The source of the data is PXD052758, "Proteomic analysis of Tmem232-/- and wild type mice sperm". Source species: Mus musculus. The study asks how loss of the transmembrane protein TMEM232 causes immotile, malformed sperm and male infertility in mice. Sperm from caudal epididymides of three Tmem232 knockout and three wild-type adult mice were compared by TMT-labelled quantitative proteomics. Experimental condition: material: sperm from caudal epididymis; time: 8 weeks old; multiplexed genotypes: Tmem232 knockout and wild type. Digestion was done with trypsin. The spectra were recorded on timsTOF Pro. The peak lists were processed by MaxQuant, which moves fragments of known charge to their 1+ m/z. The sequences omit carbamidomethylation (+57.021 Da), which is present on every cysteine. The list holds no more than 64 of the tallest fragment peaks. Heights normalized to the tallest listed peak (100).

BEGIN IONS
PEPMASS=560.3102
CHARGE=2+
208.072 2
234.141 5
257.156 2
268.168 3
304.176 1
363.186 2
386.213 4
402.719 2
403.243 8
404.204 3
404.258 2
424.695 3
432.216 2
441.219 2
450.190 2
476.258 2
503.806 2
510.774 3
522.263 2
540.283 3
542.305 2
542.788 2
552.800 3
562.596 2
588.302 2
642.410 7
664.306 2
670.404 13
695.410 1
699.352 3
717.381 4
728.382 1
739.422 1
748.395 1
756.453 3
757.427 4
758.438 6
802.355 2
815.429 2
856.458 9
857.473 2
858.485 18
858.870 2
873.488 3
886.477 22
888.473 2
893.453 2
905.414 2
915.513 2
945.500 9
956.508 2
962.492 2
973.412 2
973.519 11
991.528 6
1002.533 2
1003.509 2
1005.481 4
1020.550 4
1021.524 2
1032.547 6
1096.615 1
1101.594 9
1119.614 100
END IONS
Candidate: VFRPGLSESK (confidence 99%)
PTMs: none | Molecular formula: C50H82N14O15 | Error: -2.3 ppm | Bonds covered: 7 of 9 | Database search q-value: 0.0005 | Protein: Heat shock 70 kDa protein 13 (Hspa13, Q8BM72) | Order not shown by the fragments: P4-L6
Fragment ions:
mz,ion
234.141,y2
363.186,y3
717.381,y7
873.488,y8
1020.550,y9
510.774,y9^2+
403.243,b3
670.404,b6
757.427,b7
886.477,b8
973.519,b9
432.216,y4-H2O
856.458,y8-NH3
1002.533,y9-H2O
1003.509,y9-NH3
386.213,b3-NH3
540.283,b5-NH3
739.422,b7-H2O
642.410,a6
858.485,a8
1119.614,precursor